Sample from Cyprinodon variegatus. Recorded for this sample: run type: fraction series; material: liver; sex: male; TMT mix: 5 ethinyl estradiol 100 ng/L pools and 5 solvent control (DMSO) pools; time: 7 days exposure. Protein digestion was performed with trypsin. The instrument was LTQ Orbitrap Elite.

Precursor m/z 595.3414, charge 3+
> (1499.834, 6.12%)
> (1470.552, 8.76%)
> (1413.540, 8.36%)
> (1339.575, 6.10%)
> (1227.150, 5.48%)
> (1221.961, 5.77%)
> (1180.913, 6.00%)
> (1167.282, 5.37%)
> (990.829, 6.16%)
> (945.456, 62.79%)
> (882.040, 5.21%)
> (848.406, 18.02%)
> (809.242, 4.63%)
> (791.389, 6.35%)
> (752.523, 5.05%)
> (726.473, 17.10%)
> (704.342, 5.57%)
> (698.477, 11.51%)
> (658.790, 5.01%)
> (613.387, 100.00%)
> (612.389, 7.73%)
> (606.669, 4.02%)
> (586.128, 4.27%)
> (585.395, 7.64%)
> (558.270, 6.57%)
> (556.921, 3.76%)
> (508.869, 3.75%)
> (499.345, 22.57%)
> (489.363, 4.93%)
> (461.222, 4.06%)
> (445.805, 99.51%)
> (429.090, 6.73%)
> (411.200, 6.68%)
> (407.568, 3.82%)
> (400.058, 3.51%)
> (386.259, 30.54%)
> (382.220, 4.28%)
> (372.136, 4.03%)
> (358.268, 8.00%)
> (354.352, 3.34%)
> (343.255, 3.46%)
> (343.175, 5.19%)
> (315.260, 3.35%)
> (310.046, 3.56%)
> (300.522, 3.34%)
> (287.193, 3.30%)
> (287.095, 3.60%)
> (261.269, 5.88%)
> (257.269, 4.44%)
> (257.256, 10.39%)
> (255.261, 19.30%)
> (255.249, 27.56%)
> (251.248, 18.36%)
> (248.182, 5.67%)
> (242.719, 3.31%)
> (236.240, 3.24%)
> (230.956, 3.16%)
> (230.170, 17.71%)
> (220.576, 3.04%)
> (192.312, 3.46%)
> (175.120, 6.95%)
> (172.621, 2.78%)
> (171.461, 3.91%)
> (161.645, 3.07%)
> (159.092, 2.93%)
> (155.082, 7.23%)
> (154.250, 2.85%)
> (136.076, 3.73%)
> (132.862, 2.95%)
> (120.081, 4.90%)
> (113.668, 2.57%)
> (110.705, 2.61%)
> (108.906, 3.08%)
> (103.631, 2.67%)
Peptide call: [+229.1629]-GVINILPGSGGMVGQR
ID confidence: 0.99
Modified residues: a TMT 6/10/11-plex tag on the N-terminus; Molecular formula: C74[13C]4H135N22[15N]O22S; Monoisotopic mass: 1782.9977 Da; Error: +2.6 ppm; Backbone bonds with an ion: 10 of 15; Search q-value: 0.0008; Protein match: 10-formyltetrahydrofolate dehydrogenase (A0A3Q2EJ96); Taxon: Cyprinodon variegatus; Residues whose order the peaks leave open: G10-Q15
Matched peaks:
mz,ion
175.120,y1
230.170,tag ion
287.193,b1
343.175,y3-NH3
358.268,a2
386.259,b2
499.345,b3
585.395,a4
613.387,b4
698.477,a5
704.342,y7
726.473,b5
791.389,y8
848.406,y9
945.456,y10